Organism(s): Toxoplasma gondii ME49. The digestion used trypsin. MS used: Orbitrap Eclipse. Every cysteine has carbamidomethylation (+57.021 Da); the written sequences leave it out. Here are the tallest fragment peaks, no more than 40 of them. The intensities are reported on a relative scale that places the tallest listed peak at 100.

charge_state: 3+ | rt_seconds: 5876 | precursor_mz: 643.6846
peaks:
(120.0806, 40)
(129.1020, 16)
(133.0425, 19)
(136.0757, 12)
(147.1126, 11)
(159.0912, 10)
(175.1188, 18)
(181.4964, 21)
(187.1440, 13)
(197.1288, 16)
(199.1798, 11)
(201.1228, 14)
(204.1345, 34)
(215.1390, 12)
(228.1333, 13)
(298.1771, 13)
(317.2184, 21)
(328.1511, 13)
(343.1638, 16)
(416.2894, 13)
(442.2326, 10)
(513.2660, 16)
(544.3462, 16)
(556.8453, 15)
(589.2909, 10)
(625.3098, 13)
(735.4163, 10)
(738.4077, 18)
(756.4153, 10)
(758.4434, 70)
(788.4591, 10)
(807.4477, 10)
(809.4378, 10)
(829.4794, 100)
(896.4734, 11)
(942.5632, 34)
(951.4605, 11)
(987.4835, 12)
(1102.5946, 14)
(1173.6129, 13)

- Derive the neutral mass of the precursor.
  Result 1928.032 Da; calc: (m/z − 1.00728) × 3.

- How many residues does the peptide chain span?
  A total of 18 residues.

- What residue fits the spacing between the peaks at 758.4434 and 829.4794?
  The residue mass of alanine (A) is 71.0371, which matches the gap of 71.0360.

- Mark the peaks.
  y1 +K	147.11
y2 +G	204.13
y3 +L	317.22
y4 +V	416.29
y5 +Q	544.35
y7 +DV	758.44
y8 +A	829.48
y9 +L	942.56
y10 +C	1102.59
b2 +LT	215.14
b7	756.42
b9 +AC	987.48
y1-H2O	129.10
b2-H2O	197.13
b3-H2O	298.18
b7-H2O	738.41
b8-H2O	809.44
a2	187.14
int(VQ)	228.13
int(TPE)	328.15
int(DVQ)	343.16
int(DVQV)	442.23
C(cam) immonium	133.04

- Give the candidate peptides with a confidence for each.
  {"LTTPETLACLADVQVLGK": "99%"}

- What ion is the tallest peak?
  The signal at m/z 829.4794 corresponds to y8, namely the last 8 residues (ADVQVLGK), charge 1+.

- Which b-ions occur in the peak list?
  b2, b7 and b9.

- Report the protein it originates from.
  Putative rRNA methyltransferase (TGME49_207990, S8GUX4), residues 352 to 369.